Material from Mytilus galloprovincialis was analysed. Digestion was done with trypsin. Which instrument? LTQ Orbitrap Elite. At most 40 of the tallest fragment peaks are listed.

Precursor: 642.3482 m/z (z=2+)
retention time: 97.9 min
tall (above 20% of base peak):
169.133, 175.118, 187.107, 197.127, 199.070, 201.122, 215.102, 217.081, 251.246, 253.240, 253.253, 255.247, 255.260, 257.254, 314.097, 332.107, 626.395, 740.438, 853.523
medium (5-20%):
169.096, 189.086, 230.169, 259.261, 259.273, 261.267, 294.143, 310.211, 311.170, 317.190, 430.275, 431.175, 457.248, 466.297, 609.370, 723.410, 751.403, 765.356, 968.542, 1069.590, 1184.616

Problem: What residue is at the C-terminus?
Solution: Residue: arginine (R).

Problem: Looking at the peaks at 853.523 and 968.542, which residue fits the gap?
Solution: A difference of 115.019 is observed; it matches aspartate (D), residue mass 115.027.

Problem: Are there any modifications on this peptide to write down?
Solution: No, none.

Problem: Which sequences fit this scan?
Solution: VDTDINPVLAAR, probability 99%

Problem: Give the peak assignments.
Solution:
| m/z | ion |
|---|---|
| 169.133 | int. PV-CO |
| 175.118 | y(1)+ |
| 187.107 | a(2)+ |
| 189.086 | int. DT-CO |
| 197.127 | int. PV |
| 199.070 | int. DT-H2O |
| 215.102 | b(2)+ |
| 217.081 | int. DT |
| 310.211 | int. PVL |
| 311.170 | int. NPV |
| 314.097 | int. DTD-H2O |
| 317.190 | y(3)+ |
| 332.107 | int. DTD |
| 430.275 | y(4)+ |
| 431.175 | b(4)+ |
| 609.370 | y(6)-NH3+ |
| 626.395 | y(6)+ |
| 723.410 | y(7)-NH3+ |
| 740.438 | y(7)+ |
| 853.523 | y(8)+ |
| 968.542 | y(9)+ |
| 1069.590 | y(10)+ |
| 1184.616 | y(11)+ |

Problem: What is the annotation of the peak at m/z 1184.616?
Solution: The peak at m/z 1184.616 is the ion y(11)+, which here means the last 11 residues (DTDINPVLAAR), charge 1+.